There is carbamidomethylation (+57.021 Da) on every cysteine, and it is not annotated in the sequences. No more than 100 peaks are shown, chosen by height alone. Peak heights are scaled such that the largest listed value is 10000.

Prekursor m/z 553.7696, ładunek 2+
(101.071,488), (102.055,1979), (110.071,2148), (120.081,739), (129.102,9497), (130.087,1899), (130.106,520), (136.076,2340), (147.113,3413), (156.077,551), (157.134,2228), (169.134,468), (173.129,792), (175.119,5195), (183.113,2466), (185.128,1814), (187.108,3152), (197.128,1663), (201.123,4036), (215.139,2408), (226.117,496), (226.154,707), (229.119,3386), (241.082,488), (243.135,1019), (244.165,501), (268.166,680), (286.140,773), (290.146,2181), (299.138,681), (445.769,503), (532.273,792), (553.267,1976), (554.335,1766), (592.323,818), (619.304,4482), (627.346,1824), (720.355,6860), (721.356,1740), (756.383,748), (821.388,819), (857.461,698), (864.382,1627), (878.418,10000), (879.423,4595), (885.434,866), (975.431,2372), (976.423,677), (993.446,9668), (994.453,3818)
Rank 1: IDGTTSLEDR (99%)
Modified residues: none | Monoisotopic mass: 1105.5251 Da | Share of listed intensity explained: 57% | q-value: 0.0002 | Precursor neutral mass: 1105.525 Da | Stretches of unproven order: L7-E8
Assignments: 102.055 (Imm-E), 175.119 (y1), 201.123 (a2), 215.139 (int(LE-CO)), 229.119 (b2), 243.135 (int(LE)), 286.140 (b3), 290.146 (y2), 532.273 (y4), 619.304 (y5), 720.355 (y6), 721.356 (y6 isotope), 821.388 (y7), 878.418 (y8), 879.423 (y8 isotope), 975.431 (y9-H2O), 993.446 (y9), 994.453 (y9 isotope)

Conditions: The peptides result from digestion with trypsin. Mass spectrometer: Q Exactive.